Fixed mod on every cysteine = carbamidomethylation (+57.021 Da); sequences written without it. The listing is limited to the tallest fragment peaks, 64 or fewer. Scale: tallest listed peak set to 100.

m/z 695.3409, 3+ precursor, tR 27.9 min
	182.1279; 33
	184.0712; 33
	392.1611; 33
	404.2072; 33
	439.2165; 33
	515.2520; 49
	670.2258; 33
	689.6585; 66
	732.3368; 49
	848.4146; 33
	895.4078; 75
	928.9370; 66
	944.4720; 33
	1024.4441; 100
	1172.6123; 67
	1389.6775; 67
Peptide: QVAGPLHSNGVEYEAQGAEK
Estimated confidence: 60%
Other contenders: anything else [40%]
Peaks accounted for: 1024.4441 (y9); 895.4078 (y8); 689.6585 (p-NH3+++); 928.9370 (y18++); 515.2520 (y5-NH3); 732.3368 (b14-H2O++); 404.2072 (y4); 944.4720 (b10-NH3)

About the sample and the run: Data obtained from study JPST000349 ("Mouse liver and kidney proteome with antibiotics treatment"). The sample was sourced from Mus musculus. Sample details: material: liver. Proteins were digested with trypsin. Measured on TripleTOF 5600.